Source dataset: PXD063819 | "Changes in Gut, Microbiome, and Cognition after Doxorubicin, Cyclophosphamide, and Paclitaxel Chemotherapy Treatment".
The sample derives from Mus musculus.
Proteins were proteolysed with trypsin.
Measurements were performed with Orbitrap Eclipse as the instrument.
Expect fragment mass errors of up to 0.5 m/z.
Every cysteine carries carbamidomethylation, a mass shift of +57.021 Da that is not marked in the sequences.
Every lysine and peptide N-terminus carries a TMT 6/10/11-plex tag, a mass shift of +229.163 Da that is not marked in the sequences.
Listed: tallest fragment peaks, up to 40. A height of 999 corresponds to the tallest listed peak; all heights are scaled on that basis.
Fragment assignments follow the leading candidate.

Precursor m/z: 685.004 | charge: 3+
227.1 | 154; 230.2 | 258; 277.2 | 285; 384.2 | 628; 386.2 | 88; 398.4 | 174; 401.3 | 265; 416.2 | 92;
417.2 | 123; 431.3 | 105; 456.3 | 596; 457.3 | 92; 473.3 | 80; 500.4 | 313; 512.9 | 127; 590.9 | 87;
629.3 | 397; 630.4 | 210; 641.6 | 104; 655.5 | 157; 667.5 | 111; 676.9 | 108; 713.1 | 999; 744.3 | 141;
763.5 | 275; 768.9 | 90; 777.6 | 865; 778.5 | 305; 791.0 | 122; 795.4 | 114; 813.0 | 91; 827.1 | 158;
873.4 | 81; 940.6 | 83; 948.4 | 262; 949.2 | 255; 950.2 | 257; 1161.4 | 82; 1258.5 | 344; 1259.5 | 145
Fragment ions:
ion	m/z
y3 +PER	401.3
y4 +V	500.4
y5 +E	629.3
y6 +D	744.3
y7 +E	873.4
y9 +CQ	1161.4
y10 +P	1258.5
y13(2+) +PPQ	791.0
b2 +SR	473.3
b4 +PP	667.5
b5 +Q	795.4
b5(2+)	398.4
b8(2+) +PCQ	590.9
b9(2+) +E	655.5
b10(2+) +D	713.1
b11(2+) +E	777.6
b12(2+) +V	827.1
b2-17	456.3
b2-17 M+1	457.3
y5 M+1	630.4
y10 M+1	1259.5
Best match: SRPPQPCQEDEVPER 0.99
Chemical formula: C82[13C]4H138N25[15N]O30S
Matched intensity: 60%
Bonds covered: 9 of 14
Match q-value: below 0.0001
Protein match: Phospholipid phosphatase 2 (Plpp2, Q9DAX2)
Precursor neutral mass: 2051.990 Da
Stretches of unproven order: S1-R2, C7-Q8, P13-R15